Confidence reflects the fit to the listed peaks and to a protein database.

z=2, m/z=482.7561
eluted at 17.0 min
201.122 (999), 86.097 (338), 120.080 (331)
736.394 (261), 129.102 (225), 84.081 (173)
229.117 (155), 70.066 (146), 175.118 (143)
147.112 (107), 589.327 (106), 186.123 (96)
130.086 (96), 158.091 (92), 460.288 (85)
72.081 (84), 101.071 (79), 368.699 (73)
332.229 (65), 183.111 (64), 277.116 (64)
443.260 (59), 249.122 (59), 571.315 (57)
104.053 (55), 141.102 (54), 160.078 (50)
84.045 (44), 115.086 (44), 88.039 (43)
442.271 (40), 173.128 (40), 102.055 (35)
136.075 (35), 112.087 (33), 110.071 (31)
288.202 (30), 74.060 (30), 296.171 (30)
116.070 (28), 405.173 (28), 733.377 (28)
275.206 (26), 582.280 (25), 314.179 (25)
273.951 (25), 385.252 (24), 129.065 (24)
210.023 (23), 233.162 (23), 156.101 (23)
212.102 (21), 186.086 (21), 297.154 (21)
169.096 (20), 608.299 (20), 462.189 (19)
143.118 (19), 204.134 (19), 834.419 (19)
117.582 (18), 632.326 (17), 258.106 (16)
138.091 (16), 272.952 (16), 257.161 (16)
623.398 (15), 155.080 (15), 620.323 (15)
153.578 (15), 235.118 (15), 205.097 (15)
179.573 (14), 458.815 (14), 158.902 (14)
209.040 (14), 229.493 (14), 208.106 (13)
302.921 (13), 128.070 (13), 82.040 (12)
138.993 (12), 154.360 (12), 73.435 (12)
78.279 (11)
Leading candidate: DLFEQGKK [very high]
Formula: C43H69N11O14; Precursor mass error: -5.1 ppm; Explained intensity: 70%; Species: Nitrospira moscoviensis; Residues the ladder does not order: D1-L2
Assignments:
Imm-E-H2O: 84.045
Imm-K-NH3: 84.081
Imm-L/I: 86.097
a1+: 88.039
Imm-Q: 101.071
Imm-E: 102.055
Imm-F: 120.080
y1-H2O+: 129.102
y1-NH3+: 130.086
y1+: 147.112
internal QG-CO: 158.091
internal QG: 186.086
internal GK: 186.123
a2+: 201.122
b2+: 229.117
internal FE-CO: 249.122
internal EQ: 258.106
y2+: 275.206
internal FE: 277.116
internal QGK: 314.179
y3+: 332.229
y6++: 368.699
internal FEQ: 405.173
y4-H2O+: 442.271
y4-NH3+: 443.260
y4+: 460.288
y5-H2O+: 571.315
y5+: 589.327
y6+: 736.394

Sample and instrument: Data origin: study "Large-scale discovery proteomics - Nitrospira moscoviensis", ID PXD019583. Material from Nitrospira moscoviensis was analysed. Sample details: run type: fraction series; strain: M-1; genome: NZ_CP011801.1; material: cells; medium: NOB mineral salts medium with nitrite; setting: membrane bioreactor, steady state; extract: soluble protein fraction, high pH reversed-phase fractionated; fraction: high pH fraction 2. Proteins were subjected to digestion with trypsin. Spectra from Q Exactive.